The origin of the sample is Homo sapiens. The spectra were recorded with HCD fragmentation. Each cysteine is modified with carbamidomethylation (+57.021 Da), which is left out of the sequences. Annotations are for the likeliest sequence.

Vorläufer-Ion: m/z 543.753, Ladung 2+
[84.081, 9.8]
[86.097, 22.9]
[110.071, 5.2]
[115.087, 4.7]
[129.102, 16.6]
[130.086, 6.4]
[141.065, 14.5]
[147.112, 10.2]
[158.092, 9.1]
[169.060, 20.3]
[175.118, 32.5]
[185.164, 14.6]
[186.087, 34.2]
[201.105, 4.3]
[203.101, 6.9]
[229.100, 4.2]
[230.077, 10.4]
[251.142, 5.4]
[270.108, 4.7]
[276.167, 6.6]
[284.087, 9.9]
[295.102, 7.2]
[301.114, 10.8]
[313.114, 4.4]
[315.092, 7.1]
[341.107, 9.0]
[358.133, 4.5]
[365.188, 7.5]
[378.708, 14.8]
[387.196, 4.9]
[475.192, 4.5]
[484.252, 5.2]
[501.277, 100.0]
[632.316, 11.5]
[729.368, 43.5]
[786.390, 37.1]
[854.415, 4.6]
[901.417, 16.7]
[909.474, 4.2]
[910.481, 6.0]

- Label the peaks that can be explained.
  175.118 y1, 276.167 y2, 501.277 y4, 632.316 y5, 729.368 y6, 365.188 y6^2, 786.390 y7, 901.417 y8, 186.087 b2, 301.114 b3, 358.133 b4, 387.196 y3-NH3, 484.252 y4-NH3, 169.060 b2-NH3, 284.087 b3-NH3, 341.107 b4-NH3, 158.092 a2, 201.105 internal PM-CO, 229.100 internal PM, 230.077 internal ND, 270.108 internal DGP

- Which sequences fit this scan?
  ANDGPMPQTR (99%)

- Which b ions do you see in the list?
  b2, b3 and b4.